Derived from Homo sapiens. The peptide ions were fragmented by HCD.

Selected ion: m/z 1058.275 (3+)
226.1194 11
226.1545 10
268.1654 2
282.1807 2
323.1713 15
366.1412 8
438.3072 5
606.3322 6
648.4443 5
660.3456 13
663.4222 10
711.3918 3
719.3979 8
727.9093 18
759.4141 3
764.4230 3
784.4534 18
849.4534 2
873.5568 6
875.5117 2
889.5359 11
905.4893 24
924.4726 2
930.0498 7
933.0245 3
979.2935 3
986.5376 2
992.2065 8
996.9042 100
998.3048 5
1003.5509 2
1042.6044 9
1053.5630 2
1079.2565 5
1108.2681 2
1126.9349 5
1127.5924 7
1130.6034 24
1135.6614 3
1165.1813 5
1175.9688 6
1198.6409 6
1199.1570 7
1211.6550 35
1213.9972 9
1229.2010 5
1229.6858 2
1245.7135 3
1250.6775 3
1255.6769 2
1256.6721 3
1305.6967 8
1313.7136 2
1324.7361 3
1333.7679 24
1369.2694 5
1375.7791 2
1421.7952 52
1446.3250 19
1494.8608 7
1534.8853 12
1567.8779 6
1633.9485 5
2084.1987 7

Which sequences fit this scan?
ALPPQPLWSVPQPKVLPIPQQVVPYPQR - very high, 99%

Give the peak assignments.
{"282.1807": "b3", "323.1713": "PPQ internal", "438.3072": "PKVL internal", "606.3322": "y10++", "648.4443": "PKVLPI internal", "660.3456": "y5", "663.4222": "PQPKVL internal", "711.3918": "y12++", "759.4141": "y6", "930.0498": "y16++", "986.5376": "y8", "996.9042": "y26+++", "1042.6044": "y18++", "1135.6614": "y20++", "1211.6550": "y10", "1324.7361": "y11", "1333.7679": "y23++", "1421.7952": "y12", "1446.3250": "y25++", "1494.8608": "y26++", "1534.8853": "y13", "1633.9485": "y14", "2084.1987": "y18"}